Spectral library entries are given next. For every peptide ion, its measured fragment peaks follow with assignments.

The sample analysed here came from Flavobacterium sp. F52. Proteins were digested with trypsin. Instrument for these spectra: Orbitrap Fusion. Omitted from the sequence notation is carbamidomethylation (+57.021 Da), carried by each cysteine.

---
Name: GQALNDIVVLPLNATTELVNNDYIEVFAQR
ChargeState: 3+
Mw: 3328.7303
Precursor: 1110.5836
peakList:
  - {mz: 257.1269, intensity: 8, assignment: "b3"}
  - {mz: 303.1759, intensity: 8, assignment: "y2"}
  - {mz: 370.2071, intensity: 7, assignment: "b4"}
  - {mz: 374.2167, intensity: 43, assignment: "y3"}
  - {mz: 484.2525, intensity: 14, assignment: "b5"}
  - {mz: 521.2801, intensity: 86, assignment: "y4"}
  - {mz: 599.2744, intensity: 9, assignment: "b6"}
  - {mz: 620.3497, intensity: 24, assignment: "y5"}
  - {mz: 627.8057, intensity: 6, assignment: "y10²⁺"}
  - {mz: 673.8561, intensity: 6}
  - {mz: 682.3306, intensity: 6}
  - {mz: 684.8398, intensity: 9, assignment: "y11²⁺"}
  - {mz: 695.3318, intensity: 14, assignment: "b7-NH3"}
  - {mz: 709.3521, intensity: 8}
  - {mz: 709.8983, intensity: 10}
  - {mz: 712.3624, intensity: 33, assignment: "b7"}
  - {mz: 727.3613, intensity: 12}
  - {mz: 727.4042, intensity: 6}
  - {mz: 734.3629, intensity: 18, assignment: "y12²⁺"}
  - {mz: 749.3909, intensity: 78, assignment: "y6"}
  - {mz: 790.9038, intensity: 13, assignment: "y13²⁺"}
  - {mz: 794.4026, intensity: 8, assignment: "b8-NH3"}
  - {mz: 801.9409, intensity: 9}
  - {mz: 811.4334, intensity: 58, assignment: "b8"}
  - {mz: 818.9214, intensity: 6}
  - {mz: 827.6833, intensity: 7}
  - {mz: 840.4435, intensity: 14}
  - {mz: 841.4474, intensity: 14}
  - {mz: 846.9529, intensity: 6}
  - {mz: 855.9198, intensity: 9}
  - {mz: 862.4786, intensity: 10, assignment: "y7"}
  - {mz: 875.9706, intensity: 12}
  - {mz: 894.4848, intensity: 10}
  - {mz: 896.9437, intensity: 6, assignment: "y15-H2O²⁺"}
  - {mz: 910.5005, intensity: 100, assignment: "b9"}
  - {mz: 924.5257, intensity: 9}
  - {mz: 924.9963, intensity: 7}
  - {mz: 925.9260, intensity: 8}
  - {mz: 932.0102, intensity: 30}
  - {mz: 939.5121, intensity: 9}
  - {mz: 953.5274, intensity: 9}
  - {mz: 981.5486, intensity: 14}
  - {mz: 1006.5522, intensity: 16, assignment: "b10-NH3"}
  - {mz: 1023.5831, intensity: 100, assignment: "b10"}
  - {mz: 1026.5687, intensity: 15}
  - {mz: 1053.5643, intensity: 7}
  - {mz: 1096.0883, intensity: 6}
  - {mz: 1099.5658, intensity: 11}
  - {mz: 1104.5504, intensity: 6}
  - {mz: 1104.9115, intensity: 17, assignment: "precursor-NH3³⁺"}
  - {mz: 1105.9258, intensity: 27}
  - {mz: 1112.8933, intensity: 24}
  - {mz: 1140.5631, intensity: 12, assignment: "y9"}
  - {mz: 1154.0774, intensity: 91, assignment: "y20²⁺"}
  - {mz: 1203.1250, intensity: 6}
  - {mz: 1210.6281, intensity: 31, assignment: "y21²⁺"}
  - {mz: 1211.1205, intensity: 52, assignment: "y21²⁺ M+1"}
  - {mz: 1212.1388, intensity: 8}
  - {mz: 1251.6532, intensity: 8, assignment: "y22-NH3²⁺"}
  - {mz: 1260.1620, intensity: 10, assignment: "y22²⁺"}
  - {mz: 1301.1892, intensity: 8, assignment: "y23-NH3²⁺"}
  - {mz: 1309.6892, intensity: 12, assignment: "y23²⁺"}
  - {mz: 1406.7454, intensity: 7}
  - {mz: 1481.2928, intensity: 6}
Probability: 99%

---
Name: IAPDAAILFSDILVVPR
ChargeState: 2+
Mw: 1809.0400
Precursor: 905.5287
peakList:
  - {mz: 272.1707, intensity: 16, assignment: "y2"}
  - {mz: 284.1241, intensity: 9, assignment: "APD internal"}
  - {mz: 286.1236, intensity: 2}
  - {mz: 345.1579, intensity: 7}
  - {mz: 355.1604, intensity: 18, assignment: "APDA internal"}
  - {mz: 371.2386, intensity: 34, assignment: "y3"}
  - {mz: 426.1953, intensity: 3}
  - {mz: 440.2502, intensity: 8, assignment: "a5"}
  - {mz: 440.2805, intensity: 2}
  - {mz: 446.2066, intensity: 2}
  - {mz: 450.2318, intensity: 2, assignment: "b5-H2O"}
  - {mz: 468.2424, intensity: 37, assignment: "b5"}
  - {mz: 470.3066, intensity: 14, assignment: "y4"}
  - {mz: 501.2754, intensity: 15}
  - {mz: 511.2850, intensity: 8, assignment: "a6"}
  - {mz: 537.2586, intensity: 2}
  - {mz: 539.2799, intensity: 39, assignment: "b6"}
  - {mz: 553.3333, intensity: 4}
  - {mz: 574.2477, intensity: 6}
  - {mz: 581.3259, intensity: 21, assignment: "PDAAIL internal"}
  - {mz: 583.3911, intensity: 13, assignment: "y5"}
  - {mz: 614.3173, intensity: 3}
  - {mz: 622.3031, intensity: 2}
  - {mz: 624.3675, intensity: 5, assignment: "a7"}
  - {mz: 630.7867, intensity: 9}
  - {mz: 645.2975, intensity: 4}
  - {mz: 652.3627, intensity: 45, assignment: "b7"}
  - {mz: 687.3284, intensity: 9}
  - {mz: 696.4753, intensity: 6, assignment: "y6"}
  - {mz: 728.3918, intensity: 5}
  - {mz: 729.3721, intensity: 17}
  - {mz: 736.8638, intensity: 10}
  - {mz: 737.3631, intensity: 14}
  - {mz: 765.4473, intensity: 31, assignment: "b8"}
  - {mz: 773.3600, intensity: 2}
  - {mz: 786.3920, intensity: 29}
  - {mz: 799.4283, intensity: 6}
  - {mz: 804.4604, intensity: 3, assignment: "y15-H2O²⁺"}
  - {mz: 811.4986, intensity: 12, assignment: "y7"}
  - {mz: 813.4628, intensity: 80, assignment: "y15²⁺"}
  - {mz: 813.9648, intensity: 100, assignment: "y15²⁺ M+1"}
  - {mz: 822.4126, intensity: 3}
  - {mz: 848.9799, intensity: 6, assignment: "y16²⁺"}
  - {mz: 849.4825, intensity: 9, assignment: "y16²⁺ M+1"}
  - {mz: 896.5248, intensity: 3, assignment: "precursor-H2O²⁺"}
  - {mz: 898.5311, intensity: 38, assignment: "y8"}
  - {mz: 901.4164, intensity: 10}
  - {mz: 902.4077, intensity: 2}
  - {mz: 903.4180, intensity: 2}
  - {mz: 907.5114, intensity: 3}
  - {mz: 912.5126, intensity: 5, assignment: "b9"}
  - {mz: 913.5165, intensity: 7}
  - {mz: 999.5381, intensity: 2, assignment: "b10"}
  - {mz: 1002.4609, intensity: 11}
  - {mz: 1004.4592, intensity: 3}
  - {mz: 1045.6018, intensity: 38, assignment: "y9"}
  - {mz: 1073.5032, intensity: 7}
  - {mz: 1144.5364, intensity: 6}
  - {mz: 1158.6865, intensity: 33, assignment: "y10"}
  - {mz: 1243.6129, intensity: 2}
  - {mz: 1271.7703, intensity: 7, assignment: "y11"}
  - {mz: 1342.7993, intensity: 2, assignment: "y12"}
  - {mz: 1343.8159, intensity: 3}
  - {mz: 1439.8005, intensity: 2, assignment: "b14"}
Probability: 99%